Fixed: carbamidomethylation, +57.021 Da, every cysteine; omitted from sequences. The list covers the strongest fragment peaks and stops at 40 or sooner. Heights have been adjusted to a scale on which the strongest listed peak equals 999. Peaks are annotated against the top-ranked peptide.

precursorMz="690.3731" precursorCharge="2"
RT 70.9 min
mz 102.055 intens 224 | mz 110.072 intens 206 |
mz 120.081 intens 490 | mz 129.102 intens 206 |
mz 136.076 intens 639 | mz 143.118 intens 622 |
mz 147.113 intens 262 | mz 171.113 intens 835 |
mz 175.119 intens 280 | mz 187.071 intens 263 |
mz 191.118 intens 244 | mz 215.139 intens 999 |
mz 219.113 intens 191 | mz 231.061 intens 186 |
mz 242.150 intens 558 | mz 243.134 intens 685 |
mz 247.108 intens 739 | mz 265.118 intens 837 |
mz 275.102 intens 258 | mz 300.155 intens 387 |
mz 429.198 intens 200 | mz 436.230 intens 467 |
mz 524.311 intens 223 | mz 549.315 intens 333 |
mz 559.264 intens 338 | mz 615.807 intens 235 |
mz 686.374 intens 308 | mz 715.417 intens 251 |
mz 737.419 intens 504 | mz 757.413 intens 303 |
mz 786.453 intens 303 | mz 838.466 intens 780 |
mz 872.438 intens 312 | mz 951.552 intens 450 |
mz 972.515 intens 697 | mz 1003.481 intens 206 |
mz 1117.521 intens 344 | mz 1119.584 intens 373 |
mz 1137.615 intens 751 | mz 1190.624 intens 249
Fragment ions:
- 147.113: y1
- 524.311: y4
- 737.419: y7
- 838.466: y8
- 951.552: y9
- 1137.615: y11
- 243.134: b2
- 300.155: b3
- 429.198: b4
- 129.102: y1-H2O
- 215.139: a2
- 102.055: imm. E
- 136.076: imm. Y
Putative peptide: LEGELTGGVYTLK (99%)
Modified residues: none
Cleavages seen: 7 of 12
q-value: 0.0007

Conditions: The sample was obtained from Methylocystis hydrogenophila. Sample details: strain: SC2; material: cells. Enzyme: trypsin. Acquisition was done on Q Exactive.